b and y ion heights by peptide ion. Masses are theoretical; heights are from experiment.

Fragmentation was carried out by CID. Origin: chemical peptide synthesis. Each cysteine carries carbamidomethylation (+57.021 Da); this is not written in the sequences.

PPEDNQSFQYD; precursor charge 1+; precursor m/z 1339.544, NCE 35
[425.167:2] (y3)
[439.182:41] (b4)
[553.225:26] (b5)
[572.235:2] (y4)
[659.267:3] (y5)
[681.284:48] (b6)
[768.316:33] (b7)
[787.326:2] (y6)
[901.369:22] (y7)
[915.384:32] (b8)
[1016.396:2] (y8)
[1043.443:100] (b9)
[1145.438:4] (y9)
[1206.506:79] (b10)
[1242.491:35] (y10)

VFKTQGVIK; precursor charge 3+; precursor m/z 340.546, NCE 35
[147.113:1] (y1)
[247.144:6] (b2)
[260.197:1] (y2)
[302.676:3] (b5^2+)
[323.200:2] (y6^2+)
[331.187:3] (b6^2+)
[380.721:2] (b7^2+)
[387.248:53] (y7^2+)
[416.287:3] (y4)
[460.782:100] (y8^2+)
[645.393:4] (y6)

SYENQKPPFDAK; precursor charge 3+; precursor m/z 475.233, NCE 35
[218.150:8] (y2)
[251.103:10] (b2)
[337.679:6] (y6^2+)
[375.674:3] (b6^2+)
[380.145:2] (b3)
[401.727:1] (y7^2+)
[465.756:5] (y8^2+)
[522.777:12] (y9^2+)
[577.298:3] (y5)
[587.299:100] (y10^2+)
[603.775:10] (b10^2+)
[622.247:3] (b5)
[668.830:3] (y11^2+)
[674.351:9] (y6)
[750.342:2] (b6)

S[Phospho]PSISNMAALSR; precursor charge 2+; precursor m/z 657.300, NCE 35
[262.151:12] (y2)
[265.058:8] (b2)
[352.090:3] (b3)
[375.235:13] (y3)
[446.272:15] (y4)
[465.174:5] (b4)
[481.758:2] (y9^2+)
[517.309:18] (y5)
[525.274:11] (y10^2+)
[552.207:3] (b5)
[573.800:4] (y11^2+)
[648.350:100] (y6)
[762.393:9] (y7)
[797.290:2] (b7)
[849.425:96] (y8)
[868.327:3] (b8)
[939.364:3] (b9)
[962.509:18] (y9)
[1049.541:3] (y10)
[1052.448:5] (b10)
[1139.480:1] (b11)

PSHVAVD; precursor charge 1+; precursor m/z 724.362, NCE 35
[304.150:3] (y3)
[322.151:7] (b3)
[403.219:2] (y4)
[421.219:23] (b4)
[492.257:39] (b5)
[540.278:9] (y5)
[591.325:100] (b6)
[627.310:1] (y6)